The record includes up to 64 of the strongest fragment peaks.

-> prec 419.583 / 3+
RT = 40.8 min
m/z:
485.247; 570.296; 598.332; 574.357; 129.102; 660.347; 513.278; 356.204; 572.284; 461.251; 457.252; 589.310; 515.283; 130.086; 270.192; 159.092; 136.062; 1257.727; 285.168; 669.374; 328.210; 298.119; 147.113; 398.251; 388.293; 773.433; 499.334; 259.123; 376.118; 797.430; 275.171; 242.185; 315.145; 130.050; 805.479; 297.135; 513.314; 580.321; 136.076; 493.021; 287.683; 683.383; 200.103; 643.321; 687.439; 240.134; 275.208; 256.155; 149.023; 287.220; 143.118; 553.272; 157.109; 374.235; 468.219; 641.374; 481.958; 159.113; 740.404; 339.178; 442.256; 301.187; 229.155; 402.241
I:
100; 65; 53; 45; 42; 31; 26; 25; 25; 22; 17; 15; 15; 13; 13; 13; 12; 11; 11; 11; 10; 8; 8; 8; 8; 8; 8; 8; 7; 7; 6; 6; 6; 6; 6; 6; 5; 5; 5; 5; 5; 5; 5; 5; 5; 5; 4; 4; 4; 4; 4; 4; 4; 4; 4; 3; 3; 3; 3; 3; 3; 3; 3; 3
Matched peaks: y1 +K at 147.113, y2 +K at 275.208, y3 +L at 388.293, y5 +GE at 574.357, y5++ at 287.683, y6 +L at 687.439, b2 +RI at 270.192, b3 +Q at 398.251, b4 +D at 513.278, b5 +G at 570.296, b6 +L at 683.383, b7 +G at 740.404, y1-H2O at 129.102, y1-NH3 at 130.086, b5-NH3 at 553.272
ID: RIQDGLGELKK
How sure: 0.99
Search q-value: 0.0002
Source protein: Cullin-1 (CUL1, Q13616)
Organism: Homo sapiens
Neutral mass: 1255.727 Da
Apparently also in the isolation window: RQAELAQWQK (3+), giving y2 at 275.171, b2 at 285.168, b3 at 356.204, y3 at 461.251, b4 at 485.247, y4 at 589.310, b5 at 598.332, y5 at 660.347, y6 at 773.433, b7 at 797.430

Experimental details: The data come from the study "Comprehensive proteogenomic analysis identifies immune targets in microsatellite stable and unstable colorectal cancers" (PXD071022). Sample source (organism): Homo sapiens. Protease: none. For these measurements the instrument was Orbitrap Ascend.